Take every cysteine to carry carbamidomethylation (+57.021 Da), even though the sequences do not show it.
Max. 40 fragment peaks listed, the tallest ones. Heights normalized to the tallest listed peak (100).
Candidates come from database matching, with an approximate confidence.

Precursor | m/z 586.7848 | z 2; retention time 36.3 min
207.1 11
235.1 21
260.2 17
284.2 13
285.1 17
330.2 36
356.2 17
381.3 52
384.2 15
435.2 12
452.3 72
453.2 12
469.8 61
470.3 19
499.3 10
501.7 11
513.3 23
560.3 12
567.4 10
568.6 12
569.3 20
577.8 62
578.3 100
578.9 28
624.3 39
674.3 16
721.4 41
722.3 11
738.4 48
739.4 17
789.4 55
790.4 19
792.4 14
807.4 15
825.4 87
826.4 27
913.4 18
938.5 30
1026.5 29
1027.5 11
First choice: FSLSNGDAPHK [firm]
Theoretical neutral mass: 1171.5622 Da
Share of listed intensity explained: 66%
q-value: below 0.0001
Neutral mass: 1171.555 Da
Peak identities: 284.2 = y2 +HK, 381.3 = y3 +P, 452.3 = y4 +A, 567.4 = y5 +D, 624.3 = y6 +G, 738.4 = y7 +N, 825.4 = y8 +S, 938.5 = y9 +L, 469.8 = y9^2, 513.3 = y10^2 +S, 235.1 = b2 +FS, 435.2 = b4 +LS, 721.4 = b7 +NGD, 792.4 = b8 +A, 1026.5 = b10 +PH, 807.4 = y8-H2O, 330.2 = b3-H2O, 207.1 = a2, 577.8 = parent-H2O^2, 453.2 = y4 13C, 722.3 = b7 13C, 739.4 = y7 13C, 826.4 = y8 13C, 1027.5 = b10 13C

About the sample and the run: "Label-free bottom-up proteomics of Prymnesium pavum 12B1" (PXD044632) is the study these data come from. Material from Prymnesium parvum was analysed. Digestion: trypsin. Instrument = Orbitrap Fusion; fragmentation = CID. Low-resolution MS/MS; allow 0.5 m/z on fragment masses.